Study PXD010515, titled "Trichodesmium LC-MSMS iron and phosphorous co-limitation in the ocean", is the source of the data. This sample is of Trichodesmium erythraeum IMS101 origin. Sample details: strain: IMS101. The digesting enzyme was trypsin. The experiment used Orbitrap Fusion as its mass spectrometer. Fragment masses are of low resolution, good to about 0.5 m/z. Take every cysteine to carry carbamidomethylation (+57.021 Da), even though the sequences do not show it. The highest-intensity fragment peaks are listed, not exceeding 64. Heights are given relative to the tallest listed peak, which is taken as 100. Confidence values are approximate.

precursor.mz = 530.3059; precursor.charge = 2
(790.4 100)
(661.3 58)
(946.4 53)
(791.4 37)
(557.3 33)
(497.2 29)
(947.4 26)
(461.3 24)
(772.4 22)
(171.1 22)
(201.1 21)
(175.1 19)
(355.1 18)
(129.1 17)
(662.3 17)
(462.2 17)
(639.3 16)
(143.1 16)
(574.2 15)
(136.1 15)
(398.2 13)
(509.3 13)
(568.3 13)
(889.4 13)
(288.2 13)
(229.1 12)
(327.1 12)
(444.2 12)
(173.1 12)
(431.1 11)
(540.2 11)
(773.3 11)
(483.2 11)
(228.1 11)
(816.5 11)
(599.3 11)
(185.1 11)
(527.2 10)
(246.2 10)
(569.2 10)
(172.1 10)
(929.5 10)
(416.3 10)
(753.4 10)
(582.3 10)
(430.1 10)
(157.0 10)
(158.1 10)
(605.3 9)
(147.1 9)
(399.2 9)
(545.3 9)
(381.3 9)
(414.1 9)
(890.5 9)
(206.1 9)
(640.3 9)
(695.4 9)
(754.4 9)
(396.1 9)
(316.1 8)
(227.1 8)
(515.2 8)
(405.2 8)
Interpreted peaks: a(2) at 143.1, y(1) at 147.1, b(2) at 171.1, y(2)-H2O at 228.1, y(2)-NH3 at 229.1, y(2) at 246.2, b(4)-H2O at 381.3, b(4) at 399.2, y(4)-NH3 at 444.2, y(4) at 461.3, y(5)-NH3 at 557.3, y(5) at 574.2, b(6) at 599.3, y(6) at 661.3, y(6) isotope at 662.3, b(7)-H2O at 695.4, y(7)-H2O at 772.4, y(7)-H2O isotope at 773.3, y(7) at 790.4, y(7) isotope at 791.4, y(8) at 889.4, y(8) isotope at 890.5, y(9) at 946.4, y(9) isotope at 947.4
Candidate peptides:
  LGVESINTVK (confident, 99%)
PTMs: none; Molecular formula: C46H82N12O16; Calculated monoisotopic mass: 1058.5972 Da; Error: +0.1 ppm; Explained intensity: 54%; Backbone bonds with an ion: 8 of 9; Protein match: Uncharacterized protein (Tery_0213, Q119X2); Position in protein: 69-78; Protein's organism: Trichodesmium erythraeum; Precursor neutral mass: 1058.597 Da; Residues the ladder does not order: N7-T8